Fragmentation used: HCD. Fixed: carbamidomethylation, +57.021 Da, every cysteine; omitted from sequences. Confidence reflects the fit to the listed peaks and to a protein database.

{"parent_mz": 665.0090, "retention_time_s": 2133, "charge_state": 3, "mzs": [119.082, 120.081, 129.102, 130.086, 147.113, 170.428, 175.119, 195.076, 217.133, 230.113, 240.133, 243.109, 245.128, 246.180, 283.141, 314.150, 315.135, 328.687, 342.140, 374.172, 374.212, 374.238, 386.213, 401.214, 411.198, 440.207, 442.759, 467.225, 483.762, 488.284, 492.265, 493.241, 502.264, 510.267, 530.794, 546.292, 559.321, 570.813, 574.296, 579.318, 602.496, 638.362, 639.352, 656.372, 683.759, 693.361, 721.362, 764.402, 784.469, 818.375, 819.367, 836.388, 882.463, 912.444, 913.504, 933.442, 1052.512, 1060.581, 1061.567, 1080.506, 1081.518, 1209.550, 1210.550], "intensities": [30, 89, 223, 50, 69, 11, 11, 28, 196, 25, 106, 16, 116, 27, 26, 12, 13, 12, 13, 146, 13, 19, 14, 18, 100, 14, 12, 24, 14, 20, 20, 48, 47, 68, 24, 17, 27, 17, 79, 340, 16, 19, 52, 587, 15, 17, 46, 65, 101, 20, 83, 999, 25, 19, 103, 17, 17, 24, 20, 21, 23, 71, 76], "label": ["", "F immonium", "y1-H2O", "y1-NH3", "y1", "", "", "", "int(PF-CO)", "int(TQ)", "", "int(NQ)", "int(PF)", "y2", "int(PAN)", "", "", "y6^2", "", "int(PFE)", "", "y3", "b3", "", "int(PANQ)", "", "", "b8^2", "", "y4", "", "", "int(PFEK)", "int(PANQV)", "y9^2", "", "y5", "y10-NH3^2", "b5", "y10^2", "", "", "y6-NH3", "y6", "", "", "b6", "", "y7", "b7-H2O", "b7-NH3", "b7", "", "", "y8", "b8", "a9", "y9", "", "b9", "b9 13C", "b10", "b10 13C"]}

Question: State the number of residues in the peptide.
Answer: 17 residues long.

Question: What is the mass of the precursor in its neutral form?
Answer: (m/z − 1.00728) × 3 = 1992.005 Da.

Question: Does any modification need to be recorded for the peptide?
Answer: No.

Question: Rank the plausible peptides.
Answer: RTQSTFDPFEKPANQVK
Confidence: confident

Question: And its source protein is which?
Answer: Cyclin-dependent kinase 14 (CDK14, O94921), residues 75 to 91.